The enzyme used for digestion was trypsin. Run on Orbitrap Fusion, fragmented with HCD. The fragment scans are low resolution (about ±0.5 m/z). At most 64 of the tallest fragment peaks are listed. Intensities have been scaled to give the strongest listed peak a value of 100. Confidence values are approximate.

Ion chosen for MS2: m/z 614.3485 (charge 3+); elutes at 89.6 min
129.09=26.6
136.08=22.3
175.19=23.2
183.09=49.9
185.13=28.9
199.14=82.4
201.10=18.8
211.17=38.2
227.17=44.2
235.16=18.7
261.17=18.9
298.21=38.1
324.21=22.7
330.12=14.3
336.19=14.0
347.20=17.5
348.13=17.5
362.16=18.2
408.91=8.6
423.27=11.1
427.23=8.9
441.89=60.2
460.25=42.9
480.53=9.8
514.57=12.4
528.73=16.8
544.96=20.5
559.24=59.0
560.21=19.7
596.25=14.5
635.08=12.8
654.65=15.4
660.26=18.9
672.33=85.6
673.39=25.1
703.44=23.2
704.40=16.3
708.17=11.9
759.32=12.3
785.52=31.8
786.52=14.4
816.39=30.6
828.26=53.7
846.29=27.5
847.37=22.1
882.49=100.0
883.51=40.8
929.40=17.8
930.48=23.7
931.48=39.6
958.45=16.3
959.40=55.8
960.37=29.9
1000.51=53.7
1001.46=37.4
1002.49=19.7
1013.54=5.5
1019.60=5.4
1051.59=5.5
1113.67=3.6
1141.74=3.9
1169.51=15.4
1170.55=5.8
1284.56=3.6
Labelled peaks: y(1) = 175.19 | y(3) = 347.20 | y(4) = 460.25 | y(5) = 559.24 | y(6) = 672.33 | y(7) = 785.52 | y(8) = 882.49 | y(8)^2+ = 441.89 | b(5) = 660.26 | b(6) = 759.32 | b(7) = 846.29 | b(8) = 959.40 | b(8)^2+ = 480.53 | b(9)^2+ = 528.73 | b(10) = 1169.51 | y(3)-NH3 = 330.12 | y(15)^2+ or b(7)-H2O = 828.26 | y(5) isotope = 560.21 | y(6) isotope = 673.39 | y(7) isotope = 786.52 | y(8) isotope = 883.51 | b(8) isotope = 960.37 | b(10) isotope = 1170.55
Ranked matches:
  WRSN[Deamidated]DVSLPILVLTAR	85%
Elemental formula: C83H137N23O24
Neutral mass: 1840.024 Da
Stretches of unproven order: W1-D5, T14-A15